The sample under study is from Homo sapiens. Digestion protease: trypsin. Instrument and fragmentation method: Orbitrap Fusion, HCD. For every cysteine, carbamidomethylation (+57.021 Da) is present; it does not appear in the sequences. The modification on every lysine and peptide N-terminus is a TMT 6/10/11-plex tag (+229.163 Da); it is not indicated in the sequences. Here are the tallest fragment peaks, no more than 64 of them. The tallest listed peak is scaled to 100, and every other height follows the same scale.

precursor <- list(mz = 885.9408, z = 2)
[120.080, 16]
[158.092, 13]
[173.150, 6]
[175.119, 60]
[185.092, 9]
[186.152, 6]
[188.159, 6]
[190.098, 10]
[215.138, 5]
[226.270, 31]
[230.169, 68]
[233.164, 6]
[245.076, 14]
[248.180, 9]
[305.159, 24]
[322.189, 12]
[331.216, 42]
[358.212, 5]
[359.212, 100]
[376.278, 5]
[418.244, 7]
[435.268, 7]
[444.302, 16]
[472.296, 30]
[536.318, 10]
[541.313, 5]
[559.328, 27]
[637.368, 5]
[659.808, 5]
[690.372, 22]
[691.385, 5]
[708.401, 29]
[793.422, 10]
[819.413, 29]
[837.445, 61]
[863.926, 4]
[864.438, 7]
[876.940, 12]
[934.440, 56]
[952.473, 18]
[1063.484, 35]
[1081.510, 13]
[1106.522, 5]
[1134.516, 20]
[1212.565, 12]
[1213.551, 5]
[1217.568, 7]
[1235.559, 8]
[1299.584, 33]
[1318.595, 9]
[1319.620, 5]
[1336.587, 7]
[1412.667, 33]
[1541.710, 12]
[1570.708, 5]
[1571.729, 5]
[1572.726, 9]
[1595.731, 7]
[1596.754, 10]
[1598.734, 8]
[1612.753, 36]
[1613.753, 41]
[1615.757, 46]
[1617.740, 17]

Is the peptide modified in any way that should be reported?
No.

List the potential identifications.
1. EISMEDEATTLFR: near certain

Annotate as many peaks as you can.
F immonium (120.080), y1-NH3 (158.092), y1 (175.119), internal TL (215.138), intact tag (230.169), internal ED (245.076), y2-NH3 (305.159), y2 (322.189), a1 (331.216), b1 (359.212), y3-NH3 (418.244), y3 (435.268), a2 (444.302), b2 (472.296), y4 (536.318), b3-H2O (541.313), b3 (559.328), y5 (637.368), b4 (690.372), y6-NH3 (691.385), y6 (708.401), b5 (819.413), y7 (837.445), precursor-H2O++ (876.940), b6 (934.440), y8 (952.473), b7 (1063.484), y9 (1081.510), a8 (1106.522), b8 (1134.516), y10 (1212.565), b9-H2O (1217.568), b9 (1235.559), y11 (1299.584), b10-H2O (1318.595), y12 (1412.667), b12 (1596.754)

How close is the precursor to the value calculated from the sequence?
The error is -2.1 ppm, given a calculated m/z of 885.9427.

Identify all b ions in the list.
b1, b2, b3, b4, b5, b6, b7, b8, b9 and b12.